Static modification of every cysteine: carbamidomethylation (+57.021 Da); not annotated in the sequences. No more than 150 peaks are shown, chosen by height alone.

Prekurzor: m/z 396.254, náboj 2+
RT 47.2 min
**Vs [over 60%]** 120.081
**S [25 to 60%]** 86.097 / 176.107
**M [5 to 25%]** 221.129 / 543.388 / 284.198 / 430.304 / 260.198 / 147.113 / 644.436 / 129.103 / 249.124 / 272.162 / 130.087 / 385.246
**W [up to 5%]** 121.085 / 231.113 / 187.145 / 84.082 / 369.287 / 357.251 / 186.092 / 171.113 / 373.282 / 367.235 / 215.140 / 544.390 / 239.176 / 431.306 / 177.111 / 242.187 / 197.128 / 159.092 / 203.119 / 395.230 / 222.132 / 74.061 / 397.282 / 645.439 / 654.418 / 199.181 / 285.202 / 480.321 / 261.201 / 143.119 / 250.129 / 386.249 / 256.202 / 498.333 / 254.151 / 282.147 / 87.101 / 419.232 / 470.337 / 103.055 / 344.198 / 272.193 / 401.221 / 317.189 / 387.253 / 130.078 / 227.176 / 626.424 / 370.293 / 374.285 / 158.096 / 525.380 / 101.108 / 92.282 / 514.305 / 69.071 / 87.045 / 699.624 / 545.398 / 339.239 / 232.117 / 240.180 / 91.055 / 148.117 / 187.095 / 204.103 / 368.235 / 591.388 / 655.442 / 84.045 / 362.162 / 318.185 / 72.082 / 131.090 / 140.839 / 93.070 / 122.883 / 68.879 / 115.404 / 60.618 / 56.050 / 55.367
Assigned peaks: y1 +K at 147.113; y2 +I at 260.198; y3 +L at 373.282; y4 +G at 430.304; y5 +I at 543.388; y6 +T at 644.436; b2 +FT at 249.124; b4 +IG at 419.232; y1-H2O at 129.103; y1-NH3 at 130.087; y2-H2O at 242.187; y6-H2O at 626.424; b2-H2O at 231.113; b3-H2O at 344.198; b4-H2O at 401.221; b5-H2O at 514.305; a2 at 221.129; IG-CO internal at 143.119; IG internal at 171.113; TI-CO internal at 187.145; TI-H2O internal at 197.128; LI-CO internal at 199.181; TI internal at 215.140; LI internal at 227.176; TIG-H2O internal at 254.151; TIG internal at 272.162; IGL internal at 284.198; TIGL internal at 385.246; IGLI internal at 397.282; immonium T at 74.061; immonium K-NH3 at 84.082; immonium L/I at 86.097; immonium K at 101.108; immonium F at 120.081; immonium L/I 13C at 87.101; immonium F 13C at 121.085; y1-NH3 13C at 131.090; y1 13C at 148.117; a2 13C at 222.132; b2-H2O 13C at 232.117; b2 13C at 250.129; y2 13C at 261.201; IGL internal 13C at 285.202; y3 13C at 374.285; TIGL internal 13C at 386.249; y4 13C at 431.306; y5 13C at 544.390; y5 13C2 at 545.398; y6 13C at 645.439
Rank 1: FTIGLIK (prob. 99%)
Mods: none; Molecular formula: C39H66N8O9; Intensity explained: 83%; Backbone bonds with an ion: 6 of 6; Protein: Sphingolipid C9-methyltransferase 2 (MT2, I1RNL0); Residues: 176-182; Protein's organism: Gibberella zeae; Measured neutral mass: 790.493 Da

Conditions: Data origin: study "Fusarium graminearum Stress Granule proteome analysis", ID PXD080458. The sample derives from Fusarium graminearum. Sample conditions: extract: stress granule-enriched fraction. The proteins had been digested by trypsin. The instrument in this experiment was Q Exactive.